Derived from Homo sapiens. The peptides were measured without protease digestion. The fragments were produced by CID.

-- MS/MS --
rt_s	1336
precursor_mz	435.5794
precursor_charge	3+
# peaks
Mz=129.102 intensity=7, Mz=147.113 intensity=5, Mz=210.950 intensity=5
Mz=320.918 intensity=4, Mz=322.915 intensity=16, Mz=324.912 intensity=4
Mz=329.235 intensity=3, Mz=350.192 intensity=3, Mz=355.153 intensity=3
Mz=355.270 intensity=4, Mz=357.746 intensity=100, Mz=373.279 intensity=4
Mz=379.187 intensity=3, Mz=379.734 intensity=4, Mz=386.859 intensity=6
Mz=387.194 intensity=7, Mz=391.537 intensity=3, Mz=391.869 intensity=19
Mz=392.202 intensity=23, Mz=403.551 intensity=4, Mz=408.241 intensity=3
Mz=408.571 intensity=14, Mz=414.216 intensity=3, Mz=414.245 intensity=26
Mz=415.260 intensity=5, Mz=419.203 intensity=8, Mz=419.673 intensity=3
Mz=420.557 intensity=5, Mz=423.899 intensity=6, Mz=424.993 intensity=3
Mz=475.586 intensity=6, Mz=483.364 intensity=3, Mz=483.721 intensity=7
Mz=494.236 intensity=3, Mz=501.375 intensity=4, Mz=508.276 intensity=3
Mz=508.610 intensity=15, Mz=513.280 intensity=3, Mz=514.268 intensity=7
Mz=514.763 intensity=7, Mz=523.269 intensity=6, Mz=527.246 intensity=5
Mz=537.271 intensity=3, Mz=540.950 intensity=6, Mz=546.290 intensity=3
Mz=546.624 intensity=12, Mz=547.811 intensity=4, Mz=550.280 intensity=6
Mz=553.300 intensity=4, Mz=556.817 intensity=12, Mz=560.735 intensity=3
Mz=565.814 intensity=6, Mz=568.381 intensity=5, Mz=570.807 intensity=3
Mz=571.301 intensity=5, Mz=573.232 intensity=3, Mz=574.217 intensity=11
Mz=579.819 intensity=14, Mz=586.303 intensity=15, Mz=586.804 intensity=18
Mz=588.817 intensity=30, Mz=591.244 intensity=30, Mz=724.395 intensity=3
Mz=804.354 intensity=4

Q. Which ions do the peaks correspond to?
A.
* 129.102 = y1-H2O
* 147.113 = y1
* 329.235 = y6^2
* 355.270 = y3-H2O
* 357.746 = y7^2
* 373.279 = y3
* 414.245 = prec-CH4SO^3
* 415.260 = y8^2
* 483.364 = y4-H2O
* 501.375 = y4
* 514.268 = b10-H2O^2
* 523.269 = b10^2
* 527.246 = b5-CH4SO
* 553.300 = y10^2
* 556.817 = y11-CH4SO^2
* 570.807 = b11-H2O^2
* 571.301 = b11-NH3^2
* 573.232 = b5-H2O
* 574.217 = b5-NH3
* 588.817 = y11^2
* 591.244 = b5
* 804.354 = b8

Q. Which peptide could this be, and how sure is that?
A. KAM[Oxidation]EDGGVKLLK 0.99

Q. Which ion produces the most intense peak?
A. m/z 357.746 represents y7^2, namely the last 7 residues (GGVKLLK), charge 2+.

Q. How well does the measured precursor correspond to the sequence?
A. Using the theoretical m/z of 435.5796, one obtains an error of -0.5 ppm.